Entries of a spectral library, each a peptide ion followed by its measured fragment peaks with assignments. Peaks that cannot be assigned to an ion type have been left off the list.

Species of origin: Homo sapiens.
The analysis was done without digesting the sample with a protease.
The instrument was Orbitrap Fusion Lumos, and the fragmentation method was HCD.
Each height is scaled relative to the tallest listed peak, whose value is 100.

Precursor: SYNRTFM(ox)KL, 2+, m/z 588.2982
120.081	8	imm. F
136.076	41	imm. Y
223.108	57	a2
251.103	8	b2
260.197	32	y2
348.122	9	b3-NH3
521.248	12	b4
522.749	12	b8++
556.298	100	prec-CH4SO++
579.296	14	prec-H2O++
579.790	12	prec-NH3++
622.296	10	b5
741.367	21	a6
769.364	40	b6
852.400	41	b7-CH4SO
861.498	11	y7-CH4SO
916.399	77	b7
925.493	15	y7
980.495	8	b8-CH4SO
1044.492	8	b8
Confidence: 0.99

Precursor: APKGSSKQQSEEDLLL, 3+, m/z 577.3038
132.102	35	y1
141.102	5	a2
226.155	6	int PK
245.186	18	y2
297.192	5	b3
564.786	5	b11++
629.305	9	b12++
677.817	5	b13-H2O++
678.311	11	b13-NH3++
686.820	100	b13++
734.356	13	b14-H2O++
734.855	16	b14-NH3++
743.362	70	b14++
784.430	5	b8
791.391	6	b15-NH3++
799.907	13	b15++
912.489	4	b9
Confidence: 0.99

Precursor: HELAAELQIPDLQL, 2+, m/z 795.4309
242.149	48	y2-H2O
243.134	27	y2-NH3
260.160	20	y2
267.109	16	b2
326.170	22	int IPD
373.244	12	y3
454.229	63	int QIPD
567.314	16	y5-H2O
585.323	65	y5
651.310	34	b6
698.407	12	y6
764.392	27	b7
892.453	98	b8
977.537	20	a9
987.530	15	b9-H2O
1005.537	100	b9
1217.616	14	b11
Confidence: 0.99

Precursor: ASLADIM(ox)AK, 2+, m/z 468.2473
129.102	10	y1-H2O
131.082	15	a2
141.066	2	b2-H2O
147.113	4	y1
157.134	9	int LA-CO
159.076	15	b2
185.128	7	int LA
201.124	8	y2-NH3
218.150	6	y2
254.150	26	b3-H2O
261.126	2	int IM(ox)
272.160	7	b3
300.155	6	int LAD
301.187	5	y3-CH4SO
365.185	13	y3
376.154	5	int DIM(ox)
389.214	3	y7++
414.270	8	y4-CH4SO
447.191	7	int ADIM(ox)
478.269	21	y4
529.298	17	y5-CH4SO
593.296	48	y5
600.336	39	y6-CH4SO
664.334	100	y6
713.420	17	y7-CH4SO
777.418	26	y7
800.450	4	y8-CH4SO
846.439	3	y8-H2O
864.449	8	y8
Confidence: 0.99

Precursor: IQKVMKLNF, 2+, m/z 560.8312
120.081	54	imm. F
166.086	35	y1
214.155	20	a2
224.139	13	b2-H2O
225.123	21	b2-NH3
242.150	48	b2
495.778	20	y8-NH3++
521.309	16	y4
652.347	48	y5
751.418	33	y6
879.517	100	y7
Confidence: 0.99